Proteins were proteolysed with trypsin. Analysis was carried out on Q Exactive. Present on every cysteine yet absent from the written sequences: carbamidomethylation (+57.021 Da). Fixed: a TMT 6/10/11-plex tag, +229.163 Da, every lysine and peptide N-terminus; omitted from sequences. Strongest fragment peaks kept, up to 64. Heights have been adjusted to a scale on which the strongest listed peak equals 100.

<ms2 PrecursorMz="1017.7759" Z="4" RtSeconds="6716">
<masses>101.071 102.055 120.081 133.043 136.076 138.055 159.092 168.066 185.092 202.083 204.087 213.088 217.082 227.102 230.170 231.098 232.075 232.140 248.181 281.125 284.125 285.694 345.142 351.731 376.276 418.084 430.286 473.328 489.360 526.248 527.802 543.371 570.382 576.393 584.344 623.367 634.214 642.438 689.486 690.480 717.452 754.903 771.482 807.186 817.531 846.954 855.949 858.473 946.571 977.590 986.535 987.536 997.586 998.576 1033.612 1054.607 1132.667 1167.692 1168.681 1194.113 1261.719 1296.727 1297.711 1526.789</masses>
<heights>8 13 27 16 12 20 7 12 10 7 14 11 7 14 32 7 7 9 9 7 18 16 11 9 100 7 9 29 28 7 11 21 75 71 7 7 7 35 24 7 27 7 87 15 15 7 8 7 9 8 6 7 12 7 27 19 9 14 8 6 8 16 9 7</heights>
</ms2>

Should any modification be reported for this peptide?
No, nothing to report.

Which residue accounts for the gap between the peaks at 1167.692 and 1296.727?
A residue mass of 129.043, that of glutamate (E), matches the observed gap of 129.035.

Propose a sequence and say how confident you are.
  SLLVEPEGLETETTFNSLLCASDAEVSEQLSLK, 99%

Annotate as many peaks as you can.
Q immonium: 101.071
E immonium: 102.055
F immonium: 120.081
C(cam) immonium: 133.043
int. NS: 202.083
int. ET-H2O: 213.088
int. SE: 217.082
int. EP: 227.102
tag ion: 230.170
int. ET: 231.098
int. CA: 232.075
int. PEG: 284.125
int. SEQ: 345.142
y1+: 376.276
b2+: 430.286
y2+: 489.360
int. PEGLE: 526.248
b3+: 543.371
y3+: 576.393
b4+: 642.438
y4+: 689.486
b5+: 771.482
y5+: 817.531
y6+: 946.571
y16-H2O++: 987.536
b7+: 997.586
y7+: 1033.612
b8+: 1054.607
y8+: 1132.667
b9+: 1167.692
y9+: 1261.719
b10+: 1296.727

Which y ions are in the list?
y1, y2, y3, y4, y5, y6, y7, y8 and y9.

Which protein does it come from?
Alpha-2-macroglobulin (A2M, A0A8C0PDB0), residues 903 to 935.

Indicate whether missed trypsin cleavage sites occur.
No site was missed.

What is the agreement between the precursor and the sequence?
By calculation the m/z is 1017.7801, which means an error of -4.1 ppm.